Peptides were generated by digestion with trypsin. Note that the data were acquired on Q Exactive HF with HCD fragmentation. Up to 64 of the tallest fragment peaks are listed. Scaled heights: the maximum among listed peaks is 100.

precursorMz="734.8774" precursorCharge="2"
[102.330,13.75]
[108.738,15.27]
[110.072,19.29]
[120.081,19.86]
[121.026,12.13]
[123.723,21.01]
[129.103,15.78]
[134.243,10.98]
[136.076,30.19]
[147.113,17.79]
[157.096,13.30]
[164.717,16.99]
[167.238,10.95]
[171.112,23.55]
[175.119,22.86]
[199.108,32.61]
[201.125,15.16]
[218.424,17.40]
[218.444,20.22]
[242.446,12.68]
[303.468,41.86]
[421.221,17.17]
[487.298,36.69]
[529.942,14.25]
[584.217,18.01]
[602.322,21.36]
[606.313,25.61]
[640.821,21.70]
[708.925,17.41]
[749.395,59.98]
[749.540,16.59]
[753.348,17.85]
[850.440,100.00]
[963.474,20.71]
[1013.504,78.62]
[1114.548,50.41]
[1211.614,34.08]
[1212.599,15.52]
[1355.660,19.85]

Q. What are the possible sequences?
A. {"LGSPTYTFDLAQR": 0.99}

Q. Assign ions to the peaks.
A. 850.440 = y7, 1013.504 = y8, 749.395 = y6, 1114.548 = y9, 487.298 = y4, 1211.614 = y10, 199.108 = PT internal, 136.076 = imm(Y), 606.313 = y10++, 171.112 = b2, 175.119 = y1, 640.821 = y11-H2O++, 602.322 = y5, 120.081 = imm(F), 1355.660 = y12

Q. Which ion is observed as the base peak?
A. What appears at m/z 850.440 is y7, namely the last 7 residues (TFDLAQR), charge 1+.

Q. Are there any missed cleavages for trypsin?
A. It has none.